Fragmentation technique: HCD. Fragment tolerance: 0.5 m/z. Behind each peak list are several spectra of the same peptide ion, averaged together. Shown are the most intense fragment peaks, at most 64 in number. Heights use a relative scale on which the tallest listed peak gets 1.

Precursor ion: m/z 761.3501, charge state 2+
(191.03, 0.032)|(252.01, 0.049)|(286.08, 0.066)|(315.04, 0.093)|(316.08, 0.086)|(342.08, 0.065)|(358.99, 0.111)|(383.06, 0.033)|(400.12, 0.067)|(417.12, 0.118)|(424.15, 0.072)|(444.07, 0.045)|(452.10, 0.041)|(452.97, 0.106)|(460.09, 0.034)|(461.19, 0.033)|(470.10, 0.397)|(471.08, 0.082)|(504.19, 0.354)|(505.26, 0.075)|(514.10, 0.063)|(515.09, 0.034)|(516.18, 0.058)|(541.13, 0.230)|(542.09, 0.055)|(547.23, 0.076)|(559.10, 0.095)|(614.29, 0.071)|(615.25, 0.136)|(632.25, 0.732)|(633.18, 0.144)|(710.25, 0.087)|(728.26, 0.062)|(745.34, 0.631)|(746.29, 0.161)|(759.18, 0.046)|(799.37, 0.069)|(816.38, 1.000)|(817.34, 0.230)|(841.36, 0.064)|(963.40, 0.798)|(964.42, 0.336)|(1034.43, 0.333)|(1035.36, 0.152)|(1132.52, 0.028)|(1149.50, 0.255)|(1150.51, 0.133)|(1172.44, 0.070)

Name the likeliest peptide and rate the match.
EDQDAFAIQSNQR, 99%

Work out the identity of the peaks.
  417.12 y(3)
  504.19 y(4)
  632.25 y(5)
  745.34 y(6)
  816.38 y(7)
  963.40 y(8)
  1034.43 y(9)
  1149.50 y(10)
  559.10 b(5)
  286.08 y(2)-NH3
  400.12 y(3)-NH3
  614.29 y(5)-H2O
  615.25 y(5)-NH3
  728.26 y(6)-NH3
  799.37 y(7)-NH3
  1132.52 y(10)-NH3
  470.10 b(4)-H2O
  541.13 b(5)-H2O
  759.18 b(7)-H2O
  460.09 a(4)
  505.26 y(4) M+1
  633.18 y(5) M+1
  746.29 y(6) M+1
  817.34 y(7) M+1
  964.42 y(8) M+1
  1035.36 y(9) M+1
  1150.51 y(10) M+1

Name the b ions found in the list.
b5.

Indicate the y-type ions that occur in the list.
y3, y4, y5, y6, y7, y8, y9 and y10.

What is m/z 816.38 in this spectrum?
m/z 816.38 corresponds to y(7), i.e. the last 7 residues (AIQSNQR), charge 1+.

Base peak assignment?
m/z 816.38 corresponds to y(7), i.e. the last 7 residues (AIQSNQR), charge 1+.